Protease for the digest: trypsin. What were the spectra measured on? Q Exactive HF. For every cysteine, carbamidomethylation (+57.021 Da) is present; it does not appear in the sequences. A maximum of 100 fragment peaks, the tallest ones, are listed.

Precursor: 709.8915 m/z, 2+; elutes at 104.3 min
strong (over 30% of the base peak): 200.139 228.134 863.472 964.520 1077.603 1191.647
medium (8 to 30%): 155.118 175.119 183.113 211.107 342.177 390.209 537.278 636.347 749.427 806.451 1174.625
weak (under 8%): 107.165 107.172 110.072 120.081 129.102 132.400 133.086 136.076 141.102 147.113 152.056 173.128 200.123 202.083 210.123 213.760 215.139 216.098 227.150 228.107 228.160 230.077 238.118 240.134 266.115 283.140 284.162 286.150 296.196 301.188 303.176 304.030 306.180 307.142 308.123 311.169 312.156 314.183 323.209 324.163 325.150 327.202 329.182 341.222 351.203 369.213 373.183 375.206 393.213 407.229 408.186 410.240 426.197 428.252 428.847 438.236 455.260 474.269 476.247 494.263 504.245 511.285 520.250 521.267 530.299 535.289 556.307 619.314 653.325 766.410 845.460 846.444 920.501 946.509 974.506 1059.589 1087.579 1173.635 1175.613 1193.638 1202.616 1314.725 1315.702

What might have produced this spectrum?
NLNLTGGLVFSQR, secure, 99%

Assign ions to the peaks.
{"y1": 175.119, "y2": 303.176, "y3": 390.209, "y4": 537.278, "y5": 636.347, "y6": 749.427, "y7": 806.451, "y8": 863.472, "y9": 964.520, "y10": 1077.603, "y11": 1191.647, "b2": 228.134, "b3": 342.177, "b4": 455.260, "b5": 556.307, "y2-NH3": 286.150, "y3-NH3": 373.183, "y4-NH3": 520.250, "y5-NH3": 619.314, "y8-H2O": 845.460, "y8-NH3": 846.444, "y9-H2O": 946.509, "y10-H2O": 1059.589, "y10-H2O++": 530.299, "y11-H2O": 1173.635, "y11-NH3": 1174.625, "b2-H2O": 210.123, "b2-NH3": 211.107, "b3-H2O": 324.163, "b3-NH3": 325.150, "b4-NH3": 438.236, "b7-NH3": 653.325, "b8-NH3": 766.410, "a2": 200.139, "a3": 314.183, "int(LT)": 215.139, "int(SQ)": 216.098, "int(NLT-H2O)": 311.169, "int(GGLV)": 327.202, "int(NLT)": 329.182, "imm. F": 120.081}

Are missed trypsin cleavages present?
Zero missed sites.

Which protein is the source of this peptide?
Adenylosuccinate lyase (purB, A0AAI8QGG5), residues 344 to 356.

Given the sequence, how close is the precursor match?
From the calculated m/z, 709.8912, an error of +0.5 ppm follows.

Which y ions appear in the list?
y1, y2, y3, y4, y5, y6, y7, y8, y9, y10 and y11.